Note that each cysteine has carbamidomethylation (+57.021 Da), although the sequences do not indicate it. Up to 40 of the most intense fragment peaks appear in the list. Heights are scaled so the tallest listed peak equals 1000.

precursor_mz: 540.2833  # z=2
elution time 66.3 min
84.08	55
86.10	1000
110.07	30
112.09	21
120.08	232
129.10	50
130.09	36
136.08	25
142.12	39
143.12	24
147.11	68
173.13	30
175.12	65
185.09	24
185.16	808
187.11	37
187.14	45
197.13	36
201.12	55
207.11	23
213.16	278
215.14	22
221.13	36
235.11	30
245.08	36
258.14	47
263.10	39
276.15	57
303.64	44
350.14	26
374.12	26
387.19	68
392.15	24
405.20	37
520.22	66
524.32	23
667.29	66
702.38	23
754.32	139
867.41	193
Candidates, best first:
1. LVLSFDEEK: 99%
Modified residues: none
Molecular formula: C49H78N10O17
Calculated monoisotopic mass: 1078.5546 Da
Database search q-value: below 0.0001
Taxon: Homo sapiens
Order not shown by the fragments: L1-V2
Peak assignments: imm(K-NH3) (84.08); imm(L/I) (86.10); imm(F) (120.08); y1-H2O (129.10); y1-NH3 (130.09); y1 (147.11); int(LS-CO) (173.13); a2 (185.16); int(LS) (201.12); int(SF-CO) (207.11); b2 (213.16); int(SF) (235.11); int(DE) (245.08); y2-H2O (258.14); int(FD) (263.10); y2 (276.15); int(SFD) (350.14); int(DEE) (374.12); y3-H2O (387.19); int(FDE) (392.15); y3 (405.20); y4 (520.22); y5 (667.29); y6 (754.32); y7 (867.41)

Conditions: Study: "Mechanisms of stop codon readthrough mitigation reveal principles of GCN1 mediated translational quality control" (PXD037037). Species listed for the study: Caenorhabditis elegans and Homo sapiens. enzyme=trypsin. Spectra from Q Exactive HF, fragmentation method HCD.